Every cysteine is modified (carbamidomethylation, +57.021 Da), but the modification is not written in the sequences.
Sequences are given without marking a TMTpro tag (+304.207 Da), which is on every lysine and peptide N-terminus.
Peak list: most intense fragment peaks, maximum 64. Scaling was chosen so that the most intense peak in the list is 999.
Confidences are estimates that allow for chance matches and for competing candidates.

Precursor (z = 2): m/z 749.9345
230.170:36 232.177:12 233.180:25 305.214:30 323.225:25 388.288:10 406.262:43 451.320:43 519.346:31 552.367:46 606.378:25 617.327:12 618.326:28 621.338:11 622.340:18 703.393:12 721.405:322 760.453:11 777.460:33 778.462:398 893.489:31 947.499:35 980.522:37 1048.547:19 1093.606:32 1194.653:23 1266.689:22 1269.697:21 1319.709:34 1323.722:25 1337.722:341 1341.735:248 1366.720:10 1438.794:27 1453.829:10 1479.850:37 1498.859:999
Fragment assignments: 451.32 y1, 552.37 y2, 778.46 y4, 893.49 y5, 980.52 y6, 1093.61 y7, 406.26 b1, 519.35 b2, 606.38 b3, 721.41 b4, 947.50 b6, 1048.55 b7, 760.45 y4-18, 703.39 b4-18, 1498.86 precursor, 305.21 cleaved tag
Possible sequences:
1) TLSDPETK (0.99)
Calculated monoisotopic mass: 1497.8536 Da
Cleavages seen: 6 of 7
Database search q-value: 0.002
Source protein: WD repeat-containing protein 1 (Wdr1, Q5RKI0)
Precursor neutral mass: 1497.854 Da
Order not fixed by the main ion series: P5-E6

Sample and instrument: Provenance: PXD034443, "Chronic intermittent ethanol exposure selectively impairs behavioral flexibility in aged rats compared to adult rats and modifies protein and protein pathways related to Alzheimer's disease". The analysed material came from Rattus norvegicus. The protease here was trypsin. Measurements were performed with Q Exactive HF as the instrument.